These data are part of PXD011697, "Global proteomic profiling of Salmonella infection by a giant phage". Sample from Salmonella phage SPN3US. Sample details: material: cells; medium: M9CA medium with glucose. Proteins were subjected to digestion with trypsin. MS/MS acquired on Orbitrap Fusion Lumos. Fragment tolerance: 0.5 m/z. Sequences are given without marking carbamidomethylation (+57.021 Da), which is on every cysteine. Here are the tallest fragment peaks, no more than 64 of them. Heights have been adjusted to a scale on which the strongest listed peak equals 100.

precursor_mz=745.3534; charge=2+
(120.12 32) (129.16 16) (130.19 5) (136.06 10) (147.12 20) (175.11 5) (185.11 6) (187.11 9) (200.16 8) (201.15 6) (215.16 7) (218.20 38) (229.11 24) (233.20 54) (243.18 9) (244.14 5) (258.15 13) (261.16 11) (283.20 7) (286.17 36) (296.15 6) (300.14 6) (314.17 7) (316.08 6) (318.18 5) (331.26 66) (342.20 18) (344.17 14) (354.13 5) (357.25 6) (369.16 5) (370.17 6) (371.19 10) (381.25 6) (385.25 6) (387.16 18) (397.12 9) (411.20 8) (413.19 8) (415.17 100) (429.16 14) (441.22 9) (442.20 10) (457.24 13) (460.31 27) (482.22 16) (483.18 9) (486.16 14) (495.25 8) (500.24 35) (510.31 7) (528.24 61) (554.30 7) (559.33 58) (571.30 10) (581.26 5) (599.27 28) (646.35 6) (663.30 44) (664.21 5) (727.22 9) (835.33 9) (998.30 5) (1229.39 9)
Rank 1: FIGSSYGDPANSFK - 0.99
PTMs: none; Intensity explained: 23%; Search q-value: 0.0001; Neutral mass: 1488.692 Da; Order not shown by the fragments: F1-I2, G7-D8, P9-A10, S12-F13
Peak labels:
(120.12 32)(?) (129.16 16)(y1-H2O) (130.19 5)(?) (136.06 10)(imm(Y)) (147.12 20)(y1) (175.11 5)(?) (185.11 6)(?) (187.11 9)(?) (200.16 8)(?) (201.15 6)(?) (215.16 7)(?) (218.20 38)(?) (229.11 24)(?) (233.20 54)(a2) (243.18 9)(b2-H2O) (244.14 5)(?) (258.15 13)(?) (261.16 11)(b2) (283.20 7)(?) (286.17 36)(?) (296.15 6)(?) (300.14 6)(b3-H2O) (314.17 7)(?) (316.08 6)(?) (318.18 5)(b3) (331.26 66)(?) (342.20 18)(?) (344.17 14)(?) (354.13 5)(?) (357.25 6)(?) (369.16 5)(?) (370.17 6)(?) (371.19 10)(?) (381.25 6)(y3) (385.25 6)(?) (387.16 18)(b4-H2O) (397.12 9)(?) (411.20 8)(?) (413.19 8)(?) (415.17 100)(?) (429.16 14)(?) (441.22 9)(?) (442.20 10)(?) (457.24 13)(?) (460.31 27)(?) (482.22 16)(?) (483.18 9)(?) (486.16 14)(?) (495.25 8)(y4) (500.24 35)(?) (510.31 7)(?) (528.24 61)(?) (554.30 7)(?) (559.33 58)(?) (571.30 10)(?) (581.26 5)(?) (599.27 28)(?) (646.35 6)(y6-NH3) (663.30 44)(y6) (664.21 5)(y6 M+1) (727.22 9)(?) (835.33 9)(y8) (998.30 5)(y9) (1229.39 9)(y12)